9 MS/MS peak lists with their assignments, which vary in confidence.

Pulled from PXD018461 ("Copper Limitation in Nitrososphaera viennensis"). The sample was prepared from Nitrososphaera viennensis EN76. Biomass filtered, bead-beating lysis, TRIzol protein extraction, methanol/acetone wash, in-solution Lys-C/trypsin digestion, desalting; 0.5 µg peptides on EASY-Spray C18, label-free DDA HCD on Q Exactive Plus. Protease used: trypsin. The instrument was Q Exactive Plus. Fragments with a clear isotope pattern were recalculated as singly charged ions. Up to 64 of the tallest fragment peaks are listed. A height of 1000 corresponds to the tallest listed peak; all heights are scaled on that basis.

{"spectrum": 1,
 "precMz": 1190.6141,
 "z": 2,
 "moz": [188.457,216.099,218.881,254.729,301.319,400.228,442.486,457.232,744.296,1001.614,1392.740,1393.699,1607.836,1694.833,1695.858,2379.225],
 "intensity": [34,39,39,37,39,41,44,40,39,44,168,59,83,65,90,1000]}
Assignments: 400.228 = y4; 1607.836 = y16; 216.099 = b2; 457.232 = b5; 2379.225 = precursor
First choice: NTLAGVESSKGGATTEITYVGAPR as its M+1 isotope
P(correct): 60%
Runners-up: something else (40%)

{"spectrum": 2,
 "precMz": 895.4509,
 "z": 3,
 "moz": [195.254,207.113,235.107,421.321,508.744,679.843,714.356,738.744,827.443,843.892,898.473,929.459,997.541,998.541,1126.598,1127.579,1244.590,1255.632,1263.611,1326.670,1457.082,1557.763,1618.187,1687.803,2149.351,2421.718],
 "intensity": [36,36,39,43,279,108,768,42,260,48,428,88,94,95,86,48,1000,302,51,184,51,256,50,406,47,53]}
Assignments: 714.356 = y6; 827.443 = y7; 898.473 = y8; 997.541 = y9; 1126.598 = y10; 1255.632 = y11; 1326.670 = y12; 508.744 = b8 2+; 1244.590 = b10; 1557.763 = b13; 998.541 = y9 isotope
First choice: YRTDITHEIDLAEEVAIGYGVYR as its M+1 isotope
P(correct): 90%
Runners-up: none in contention
Mods: none; Theoretical neutral mass: 2682.3289 Da; Protein's organism: Nitrososphaera viennensis

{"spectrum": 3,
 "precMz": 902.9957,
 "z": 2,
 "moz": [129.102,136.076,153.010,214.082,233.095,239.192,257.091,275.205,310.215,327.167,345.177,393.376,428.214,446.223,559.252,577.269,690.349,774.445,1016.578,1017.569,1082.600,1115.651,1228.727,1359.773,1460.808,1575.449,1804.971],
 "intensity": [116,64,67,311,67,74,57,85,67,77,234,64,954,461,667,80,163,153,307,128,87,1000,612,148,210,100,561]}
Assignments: 275.205 = y2; 774.445 = y7; 1016.578 = y9; 1115.651 = y10; 1228.727 = y11; 1359.773 = y12; 1460.808 = y13; 345.177 = b3; 446.223 = b4; 577.269 = b5; 690.349 = b6; 129.102 = y1-H2O; 214.082 = b2-H2O; 327.167 = b3-H2O; 428.214 = b4-H2O; 559.252 = b5-H2O; 233.095 = TM internal
First choice: (+43.01)-STLTMIVIEGQGEKKK
P(correct): 40%
Runners-up: something else (60%)

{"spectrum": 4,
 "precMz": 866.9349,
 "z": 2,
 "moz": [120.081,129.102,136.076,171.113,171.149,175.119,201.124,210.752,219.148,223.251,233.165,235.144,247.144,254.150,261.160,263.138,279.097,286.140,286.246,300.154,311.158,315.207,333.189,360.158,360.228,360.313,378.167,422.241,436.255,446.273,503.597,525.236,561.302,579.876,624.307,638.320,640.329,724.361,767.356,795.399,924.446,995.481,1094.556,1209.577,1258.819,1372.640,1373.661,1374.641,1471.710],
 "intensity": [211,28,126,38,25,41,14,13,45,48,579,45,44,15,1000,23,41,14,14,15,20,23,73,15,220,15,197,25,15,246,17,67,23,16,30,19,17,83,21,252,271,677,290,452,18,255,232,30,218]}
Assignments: 175.119 = y1; 333.189 = y3; 446.273 = y4; 561.302 = y5; 724.361 = y6; 795.399 = y7; 924.446 = y8; 995.481 = y9; 1094.556 = y10; 1209.577 = y11; 1372.640 = y12; 1471.710 = y13; 261.160 = b2; 360.228 = b3; 638.320 = b5; 233.165 = a2; 171.113 = VA internal; 219.148 = FV-CO internal; 235.144 = VY-CO internal; 247.144 = FV internal; 263.138 = VY internal; 279.097 = YD internal; 286.140 = DVA internal; 300.154 = VAE internal; 378.167 = VYD internal; 525.236 = FVYD internal; 120.081 = imm F; 136.076 = imm Y
First choice: IFVYDVAEAYDLGTR as its M+1 isotope
P(correct): 99%
Runners-up: none in contention
Mods: none; Theoretical neutral mass: 1730.8516 Da; Protein's organism: Nitrososphaera viennensis

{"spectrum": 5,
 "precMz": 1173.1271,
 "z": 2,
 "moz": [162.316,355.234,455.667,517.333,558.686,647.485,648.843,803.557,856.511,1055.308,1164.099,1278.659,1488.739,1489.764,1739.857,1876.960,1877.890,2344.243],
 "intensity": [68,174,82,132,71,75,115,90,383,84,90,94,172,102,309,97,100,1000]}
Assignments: 517.333 = y4; 856.511 = y7; 1739.857 = y14; 1876.960 = y15; 355.234 = b3; 1488.739 = b12; 1164.099 = precursor-NH3 2+; 2344.243 = precursor
First choice: LLQLHSDFIEYEPIEKEIK as its M+1 isotope
P(correct): 90%
Runners-up: none in contention
Mods: none; Theoretical neutral mass: 2343.2362 Da; Protein's organism: Nitrososphaera viennensis

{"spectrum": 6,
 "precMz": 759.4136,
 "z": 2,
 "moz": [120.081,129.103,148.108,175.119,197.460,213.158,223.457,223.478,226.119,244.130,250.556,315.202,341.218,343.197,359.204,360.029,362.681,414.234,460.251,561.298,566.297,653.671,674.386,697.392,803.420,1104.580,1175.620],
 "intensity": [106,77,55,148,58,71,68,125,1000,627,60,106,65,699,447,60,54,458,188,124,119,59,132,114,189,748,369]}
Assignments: 175.119 = y1; 359.204 = y3; 460.251 = y4; 561.298 = y5; 674.386 = y6; 803.420 = y7; 1104.580 = y10; 1175.620 = y11; 244.130 = b2; 343.197 = b3; 414.234 = b4; 226.119 = b2-H2O; 697.392 = b7-H2O; 315.202 = a3; 213.158 = LV internal
First choice: (+43.01)-SLVASTLEITTPSR
P(correct): 90%
Runners-up: none in contention
Mods: carbamylation on the N-terminus; Theoretical neutral mass: 1516.8097 Da; Protein's organism: Nitrososphaera viennensis

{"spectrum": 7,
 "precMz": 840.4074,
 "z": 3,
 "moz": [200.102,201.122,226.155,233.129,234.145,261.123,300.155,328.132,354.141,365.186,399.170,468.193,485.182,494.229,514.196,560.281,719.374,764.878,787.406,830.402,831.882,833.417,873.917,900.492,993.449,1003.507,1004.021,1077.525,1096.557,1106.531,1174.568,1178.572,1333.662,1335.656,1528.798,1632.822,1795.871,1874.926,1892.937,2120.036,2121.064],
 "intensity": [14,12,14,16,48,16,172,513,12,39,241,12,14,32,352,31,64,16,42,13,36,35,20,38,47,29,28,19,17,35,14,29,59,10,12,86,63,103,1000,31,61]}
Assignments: 234.145 = y2; 365.186 = y3; 494.229 = y4; 719.374 = y6; 833.417 = y7; 993.449 = y8; 1106.531 = y9; 1333.662 = y12; 1632.822 = y16; 1795.871 = y17; 1892.937 = y18; 1003.507 = y19 2+; 2121.064 = y20; 1096.557 = y21 2+; 328.132 = b3; 399.170 = b4; 514.196 = b5; 1874.926 = y18-H2O; 226.155 = PK internal; 233.129 = PY-CO internal; 261.123 = PY internal; 300.155 = IAD internal; 560.281 = PYGGGK internal
First choice: C(+39.99)AIADIPYGGGKGGIIC(+57.02)NPKEMSK
P(correct): 70%
Runners-up: something else (30%)

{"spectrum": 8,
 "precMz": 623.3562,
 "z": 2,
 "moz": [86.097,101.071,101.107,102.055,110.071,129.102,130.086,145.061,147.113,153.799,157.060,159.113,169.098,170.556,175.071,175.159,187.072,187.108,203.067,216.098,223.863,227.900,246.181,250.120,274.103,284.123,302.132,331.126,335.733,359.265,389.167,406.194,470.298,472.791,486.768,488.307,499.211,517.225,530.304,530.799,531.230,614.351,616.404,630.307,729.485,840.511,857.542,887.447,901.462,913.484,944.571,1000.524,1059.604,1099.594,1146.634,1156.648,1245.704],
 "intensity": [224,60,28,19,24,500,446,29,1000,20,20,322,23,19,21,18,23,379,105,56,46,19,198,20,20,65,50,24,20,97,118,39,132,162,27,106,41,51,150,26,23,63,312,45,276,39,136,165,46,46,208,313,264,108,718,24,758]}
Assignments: 147.113 = y1; 246.181 = y2; 359.265 = y3; 488.307 = y4; 616.404 = y5; 729.485 = y6; 857.542 = y7; 944.571 = y8; 472.791 = y8 2+; 1059.604 = y9; 530.304 = y9 2+; 1146.634 = y10; 187.108 = b2; 302.132 = b3; 389.167 = b4; 517.225 = b5; 630.307 = b6; 887.447 = b8; 1000.524 = b9; 1099.594 = b10; 129.102 = y1-H2O; 130.086 = y1-NH3; 470.298 = y4-H2O; 840.511 = y7-NH3; 169.098 = b2-H2O; 284.123 = b3-H2O; 499.211 = b5-H2O; 159.113 = a2; 614.351 = precursor-H2O 2+; 1245.704 = precursor; 175.071 = SD-CO internal; 203.067 = SD internal; 216.098 = SQ internal; 331.126 = DSQ internal; 86.097 = imm L/I; 101.071 = imm Q; 101.107 = imm K; 102.055 = imm E
First choice: VSDSQIKELVK
P(correct): 99%
Runners-up: none in contention
Mods: none; Theoretical neutral mass: 1244.6976 Da; Protein's organism: Nitrososphaera viennensis

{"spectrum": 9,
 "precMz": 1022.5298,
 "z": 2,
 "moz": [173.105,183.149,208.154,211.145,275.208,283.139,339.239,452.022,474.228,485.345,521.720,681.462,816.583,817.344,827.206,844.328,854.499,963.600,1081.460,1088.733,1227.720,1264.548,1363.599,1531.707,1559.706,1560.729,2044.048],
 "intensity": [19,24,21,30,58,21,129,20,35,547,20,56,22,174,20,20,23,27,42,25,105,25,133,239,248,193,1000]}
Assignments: 275.208 = y2; 485.345 = y4; 681.462 = y6; 963.600 = y9; 1227.720 = y11; 474.228 = b3; 817.344 = b6; 1081.460 = b8; 1363.599 = b11; 1559.706 = b13; 2044.048 = precursor; 183.149 = PL-CO internal; 211.145 = PL internal; 283.139 = PGQ internal; 339.239 = PLK internal
First choice: WMRPMDYTPGQPVPLKK
P(correct): 90%
Runners-up: none in contention
Mods: none; Theoretical neutral mass: 2043.0434 Da; Protein's organism: Nitrososphaera viennensis